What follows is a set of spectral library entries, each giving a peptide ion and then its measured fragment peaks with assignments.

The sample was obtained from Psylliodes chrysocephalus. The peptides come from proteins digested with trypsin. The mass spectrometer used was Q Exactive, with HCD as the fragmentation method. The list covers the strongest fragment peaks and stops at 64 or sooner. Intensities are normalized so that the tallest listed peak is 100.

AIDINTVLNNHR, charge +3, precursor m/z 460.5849
mz = 102.055 intensity = 9.0
mz = 104.053 intensity = 6.5
mz = 110.072 intensity = 12.3 ion = immonium H
mz = 120.081 intensity = 73.1
mz = 129.102 intensity = 24.7
mz = 130.065 intensity = 6.3
mz = 130.086 intensity = 14.2
mz = 136.076 intensity = 32.3
mz = 143.118 intensity = 7.2
mz = 147.113 intensity = 33.5
mz = 157.134 intensity = 100.0 ion = a2
mz = 159.092 intensity = 6.4
mz = 173.129 intensity = 12.6
mz = 175.119 intensity = 26.8 ion = y1
mz = 183.113 intensity = 11.2
mz = 185.128 intensity = 24.1 ion = b2
mz = 185.165 intensity = 8.6
mz = 187.144 intensity = 16.7
mz = 197.128 intensity = 9.0
mz = 199.180 intensity = 12.5
mz = 200.139 intensity = 8.6
mz = 201.123 intensity = 79.8
mz = 215.139 intensity = 22.8
mz = 216.097 intensity = 11.0
mz = 217.098 intensity = 12.9
mz = 221.128 intensity = 6.8
mz = 227.175 intensity = 7.8
mz = 228.135 intensity = 12.3
mz = 229.118 intensity = 20.3
mz = 234.123 intensity = 62.7
mz = 243.134 intensity = 8.9
mz = 260.196 intensity = 16.3
mz = 262.118 intensity = 25.4 ion = y4-NH3++
mz = 300.154 intensity = 10.5 ion = b3
mz = 315.165 intensity = 6.1 ion = internal NTV
mz = 330.111 intensity = 8.9
mz = 331.234 intensity = 7.9
mz = 343.160 intensity = 7.4 ion = internal DIN
mz = 345.224 intensity = 9.2
mz = 346.677 intensity = 21.3
mz = 375.200 intensity = 12.6
mz = 401.214 intensity = 19.9
mz = 426.198 intensity = 12.6
mz = 427.233 intensity = 8.7 ion = y7++
mz = 428.223 intensity = 8.2
mz = 432.242 intensity = 6.0
mz = 443.282 intensity = 6.6
mz = 444.211 intensity = 7.6 ion = internal DINT
mz = 444.292 intensity = 11.0
mz = 475.747 intensity = 9.6 ion = y8-NH3++
mz = 484.254 intensity = 12.5 ion = y8++
mz = 514.296 intensity = 7.1
mz = 540.265 intensity = 24.0 ion = y4
mz = 545.340 intensity = 61.7
mz = 598.314 intensity = 10.1 ion = y10++
mz = 653.348 intensity = 53.4 ion = y5
mz = 658.425 intensity = 54.0
mz = 677.361 intensity = 12.9
mz = 691.370 intensity = 6.2
mz = 692.367 intensity = 9.9
mz = 752.419 intensity = 22.1 ion = y6
mz = 815.470 intensity = 11.5
mz = 853.468 intensity = 12.1 ion = y7
mz = 967.510 intensity = 16.7 ion = y8
Conf.: 0.99

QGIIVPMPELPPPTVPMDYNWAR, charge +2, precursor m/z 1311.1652
mz = 186.090 intensity = 5.5 ion = b2
mz = 204.086 intensity = 10.6
mz = 227.102 intensity = 6.1 ion = internal PE
mz = 228.134 intensity = 3.5
mz = 229.100 intensity = 3.7 ion = internal PM
mz = 244.165 intensity = 5.7
mz = 271.176 intensity = 4.8 ion = a3
mz = 282.145 intensity = 2.7 ion = b3-NH3
mz = 284.197 intensity = 10.3 ion = internal GII
mz = 285.156 intensity = 3.8
mz = 299.171 intensity = 37.8 ion = b3
mz = 315.203 intensity = 3.6
mz = 340.186 intensity = 20.0 ion = internal PEL
mz = 341.223 intensity = 3.2
mz = 353.218 intensity = 5.8
mz = 367.234 intensity = 12.9
mz = 370.245 intensity = 4.1
mz = 383.265 intensity = 8.9 ion = internal GIIV
mz = 384.261 intensity = 5.2 ion = a4
mz = 394.246 intensity = 5.7 ion = b4-H2O
mz = 395.228 intensity = 20.2 ion = b4-NH3
mz = 398.240 intensity = 19.6
mz = 412.255 intensity = 29.3 ion = b4
mz = 455.196 intensity = 11.8 ion = internal PMPE
mz = 466.303 intensity = 8.1
mz = 483.329 intensity = 13.3 ion = a5
mz = 492.282 intensity = 6.2 ion = internal PPPTV
mz = 493.315 intensity = 7.8 ion = b5-H2O
mz = 494.298 intensity = 10.0 ion = b5-NH3
mz = 511.324 intensity = 17.8 ion = b5
mz = 527.262 intensity = 2.8
mz = 540.286 intensity = 6.9
mz = 568.280 intensity = 23.6 ion = internal PMPEL
mz = 591.347 intensity = 2.7 ion = b6-NH3
mz = 608.383 intensity = 2.7 ion = b6
mz = 640.351 intensity = 4.5
mz = 665.336 intensity = 3.3 ion = internal PMPELP
mz = 667.348 intensity = 3.9
mz = 709.341 intensity = 16.4 ion = y5
mz = 723.844 intensity = 4.9 ion = y12++
mz = 739.418 intensity = 8.1 ion = b7
mz = 772.372 intensity = 38.0 ion = y13++
mz = 941.964 intensity = 6.6 ion = y16++
mz = 965.524 intensity = 2.6
mz = 979.535 intensity = 4.0
mz = 1052.462 intensity = 25.2 ion = y8
mz = 1056.008 intensity = 5.8 ion = y18++
mz = 1078.594 intensity = 9.1 ion = b10
mz = 1105.547 intensity = 4.8 ion = y19++
mz = 1151.541 intensity = 3.9 ion = y9
mz = 1302.163 intensity = 9.2 ion = precursor-H2O++
mz = 1349.633 intensity = 6.9 ion = y11
mz = 1350.616 intensity = 3.0
mz = 1446.686 intensity = 16.5 ion = y12
mz = 1527.723 intensity = 2.6
mz = 1543.736 intensity = 100.0 ion = y13
mz = 1545.711 intensity = 3.8
mz = 1627.921 intensity = 3.0
mz = 1629.795 intensity = 3.1
mz = 1656.820 intensity = 8.3 ion = y14
mz = 1882.922 intensity = 27.5 ion = y16
mz = 1883.894 intensity = 15.9
mz = 2111.007 intensity = 60.4 ion = y18
mz = 2210.084 intensity = 3.6 ion = y19
Conf.: 0.99

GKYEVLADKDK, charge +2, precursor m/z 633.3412
mz = 106.016 intensity = 3.8
mz = 127.086 intensity = 4.5
mz = 129.102 intensity = 100.0 ion = y1-H2O
mz = 147.113 intensity = 12.4 ion = y1
mz = 169.097 intensity = 7.4 ion = b2-NH3
mz = 183.113 intensity = 3.0
mz = 186.124 intensity = 56.3 ion = b2
mz = 224.274 intensity = 4.1
mz = 228.134 intensity = 4.9
mz = 237.635 intensity = 3.1
mz = 244.129 intensity = 3.9 ion = y2-H2O
mz = 262.138 intensity = 7.6 ion = y2
mz = 265.119 intensity = 4.6 ion = internal YE-CO
mz = 293.113 intensity = 5.4 ion = internal YE
mz = 328.629 intensity = 3.1
mz = 331.176 intensity = 17.1 ion = b3-H2O
mz = 349.185 intensity = 18.3 ion = b3
mz = 390.233 intensity = 13.4 ion = y3
mz = 392.180 intensity = 5.0 ion = internal YEV
mz = 478.225 intensity = 12.4 ion = b4
mz = 499.236 intensity = 3.4
mz = 505.262 intensity = 7.4 ion = y4
mz = 519.751 intensity = 4.3
mz = 540.783 intensity = 4.0 ion = y9++
mz = 569.374 intensity = 12.0
mz = 576.299 intensity = 21.8 ion = y5
mz = 576.780 intensity = 5.0
mz = 624.328 intensity = 15.1 ion = precursor-H2O++
mz = 624.809 intensity = 5.1
mz = 662.364 intensity = 3.0
mz = 689.382 intensity = 31.1 ion = y6
mz = 747.351 intensity = 4.1
mz = 788.445 intensity = 21.2 ion = y7
mz = 876.426 intensity = 4.7
mz = 917.483 intensity = 26.1 ion = y8
mz = 934.444 intensity = 7.1
mz = 1080.556 intensity = 42.1 ion = y9
mz = 1119.551 intensity = 7.1 ion = b10
mz = 1163.509 intensity = 4.8
Conf.: 0.99